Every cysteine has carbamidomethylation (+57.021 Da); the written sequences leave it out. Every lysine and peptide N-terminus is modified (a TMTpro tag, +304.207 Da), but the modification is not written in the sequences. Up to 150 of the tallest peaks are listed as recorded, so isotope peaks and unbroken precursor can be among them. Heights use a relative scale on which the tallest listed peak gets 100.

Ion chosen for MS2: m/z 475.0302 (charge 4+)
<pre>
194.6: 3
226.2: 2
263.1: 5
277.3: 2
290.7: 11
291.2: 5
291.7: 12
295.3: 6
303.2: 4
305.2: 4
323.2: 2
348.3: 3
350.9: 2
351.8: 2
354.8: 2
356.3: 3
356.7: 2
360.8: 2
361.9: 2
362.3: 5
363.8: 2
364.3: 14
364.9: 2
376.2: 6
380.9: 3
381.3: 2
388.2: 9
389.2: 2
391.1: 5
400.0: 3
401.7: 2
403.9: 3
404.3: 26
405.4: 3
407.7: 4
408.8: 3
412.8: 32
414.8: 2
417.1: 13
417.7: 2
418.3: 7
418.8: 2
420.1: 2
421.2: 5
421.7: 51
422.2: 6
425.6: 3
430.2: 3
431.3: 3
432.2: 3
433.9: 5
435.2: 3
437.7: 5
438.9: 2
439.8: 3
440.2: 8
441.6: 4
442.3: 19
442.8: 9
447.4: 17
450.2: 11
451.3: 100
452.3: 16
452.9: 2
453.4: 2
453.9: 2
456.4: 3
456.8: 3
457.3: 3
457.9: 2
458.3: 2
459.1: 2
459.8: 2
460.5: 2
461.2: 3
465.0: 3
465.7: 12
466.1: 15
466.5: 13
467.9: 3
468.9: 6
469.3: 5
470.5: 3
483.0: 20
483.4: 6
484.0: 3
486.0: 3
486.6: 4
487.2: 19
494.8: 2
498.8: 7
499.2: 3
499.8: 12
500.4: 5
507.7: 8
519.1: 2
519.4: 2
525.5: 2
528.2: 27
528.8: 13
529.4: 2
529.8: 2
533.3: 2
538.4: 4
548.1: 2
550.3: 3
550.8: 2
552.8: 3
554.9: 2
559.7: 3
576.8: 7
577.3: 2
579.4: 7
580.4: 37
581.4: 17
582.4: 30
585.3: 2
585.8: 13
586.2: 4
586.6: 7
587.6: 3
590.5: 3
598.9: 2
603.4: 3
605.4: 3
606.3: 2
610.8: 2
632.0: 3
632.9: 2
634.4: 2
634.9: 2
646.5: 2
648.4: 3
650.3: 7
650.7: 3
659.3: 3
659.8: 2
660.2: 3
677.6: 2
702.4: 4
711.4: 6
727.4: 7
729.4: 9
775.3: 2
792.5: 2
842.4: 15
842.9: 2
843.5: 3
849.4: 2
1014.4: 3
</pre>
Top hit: FQFDGDKK
Chance of being right: 0.99
Other possibilities: nothing close
Modifications: only the fixed ones
Elemental formula: C69[13C]21H140N14[15N]6O23
Precursor mass error: -0.5 ppm
Bond coverage: 7 of 7
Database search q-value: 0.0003
Organism: Homo sapiens
Measured neutral mass: 1896.092 Da
Residues the ladder does not order: none
Explained peaks:
y1 451.3
y2 2+ 442.3
y3 2+ 499.8
y4 2+ 528.2
y5 2+ 585.8
y6 3+ 440.2
y7 3+ 483.0
b2 580.4
b3 727.4
b3 2+ 364.3
b4 842.4
b4 2+ 421.7
b5 2+ 450.2
b6 1014.4
b4-H2O 2+ 412.8
b2 isotope 581.4

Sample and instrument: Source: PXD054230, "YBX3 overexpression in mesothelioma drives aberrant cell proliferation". The sample material stems from Homo sapiens. Sample details: material: cultured cells; mixed conditions: mesothelioma patient-derived cell lines 7T, 8T, 13T and healthy primary control cells. Digestion of the proteins employed trypsin. Recorded with CID fragmentation (instrument: Orbitrap Fusion Lumos). Fragment m/z values are accurate only to about 0.5.